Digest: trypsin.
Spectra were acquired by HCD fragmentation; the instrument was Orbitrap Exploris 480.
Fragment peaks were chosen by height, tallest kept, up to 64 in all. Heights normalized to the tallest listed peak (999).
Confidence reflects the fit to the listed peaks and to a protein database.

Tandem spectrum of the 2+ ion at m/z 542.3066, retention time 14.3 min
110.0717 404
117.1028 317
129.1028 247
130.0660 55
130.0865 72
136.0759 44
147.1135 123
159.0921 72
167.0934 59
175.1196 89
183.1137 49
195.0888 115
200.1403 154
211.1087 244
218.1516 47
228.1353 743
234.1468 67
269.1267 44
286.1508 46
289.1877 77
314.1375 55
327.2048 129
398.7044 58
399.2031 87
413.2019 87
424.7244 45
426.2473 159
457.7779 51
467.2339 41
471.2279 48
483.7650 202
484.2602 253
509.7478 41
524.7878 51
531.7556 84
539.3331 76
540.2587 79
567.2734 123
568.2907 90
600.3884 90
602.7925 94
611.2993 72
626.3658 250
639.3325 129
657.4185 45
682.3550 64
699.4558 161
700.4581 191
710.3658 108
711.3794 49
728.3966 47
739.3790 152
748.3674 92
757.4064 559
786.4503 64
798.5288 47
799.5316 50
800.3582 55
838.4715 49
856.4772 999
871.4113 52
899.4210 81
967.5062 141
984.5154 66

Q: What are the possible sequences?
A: VQVMSLHAAK
Estimated confidence: confident, 99%
Also possible: none close

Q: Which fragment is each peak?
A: 110.07 -> imm(H) | 129.10 -> y1-H2O | 130.09 -> y1-NH3 | 147.11 -> y1 | 200.14 -> a2 | 211.11 -> b2-NH3 | 218.15 -> y2 | 228.14 -> b2 | 289.19 -> y3 | 327.20 -> b3 | 424.72 -> b8-H2O++ | 426.25 -> y4 | 483.77 -> y9-H2O++ | 484.26 -> y9-NH3++ | 539.33 -> y5 | 626.37 -> y6 | 757.41 -> y7 | 838.47 -> y8-H2O | 856.48 -> y8 | 967.51 -> y9-NH3

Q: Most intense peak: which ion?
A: Ion: y8. m/z: 856.4772. Corresponds to the last 8 residues (VMSLHAAK), charge 1+.

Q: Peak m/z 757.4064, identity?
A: m/z 757.4064 represents y7, namely the last 7 residues (MSLHAAK), charge 1+.

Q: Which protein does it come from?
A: DNA 3'-5' helicase (DVU_0453, Q72EW5, Nitratidesulfovibrio vulgaris), residues 951 to 960.